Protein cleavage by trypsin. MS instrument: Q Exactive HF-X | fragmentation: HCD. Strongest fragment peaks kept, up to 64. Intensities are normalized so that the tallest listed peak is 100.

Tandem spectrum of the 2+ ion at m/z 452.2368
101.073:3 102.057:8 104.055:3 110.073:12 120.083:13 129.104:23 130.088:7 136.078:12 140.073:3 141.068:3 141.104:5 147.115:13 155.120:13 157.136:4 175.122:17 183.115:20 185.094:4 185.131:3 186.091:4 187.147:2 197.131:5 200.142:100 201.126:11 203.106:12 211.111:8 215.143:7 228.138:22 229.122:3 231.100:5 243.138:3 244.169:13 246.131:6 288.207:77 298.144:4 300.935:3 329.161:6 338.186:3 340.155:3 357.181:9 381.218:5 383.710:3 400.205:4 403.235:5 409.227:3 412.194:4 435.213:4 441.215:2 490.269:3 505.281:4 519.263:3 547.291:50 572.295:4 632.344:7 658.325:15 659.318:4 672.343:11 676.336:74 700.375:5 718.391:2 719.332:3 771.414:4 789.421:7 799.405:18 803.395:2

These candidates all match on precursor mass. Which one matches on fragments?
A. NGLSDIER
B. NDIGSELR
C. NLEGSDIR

It is C, NLEGSDIR. Counting the matched b and y ions gives 2 for A, 3 for B and 9 for C.

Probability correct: 0.99
Fragment matches:
200.142 a2
288.207 y2
676.336 y6
547.291 y5
228.138 b2
175.122 y1
658.325 y6-H2O
201.126 internal DI-CO
357.181 b3
102.057 imm. E
211.111 b2-NH3
789.421 y7
215.143 internal LE-CO
403.235 y3
771.414 y7-H2O
229.122 internal DI
243.138 internal LE
490.269 y4
340.155 b3-NH3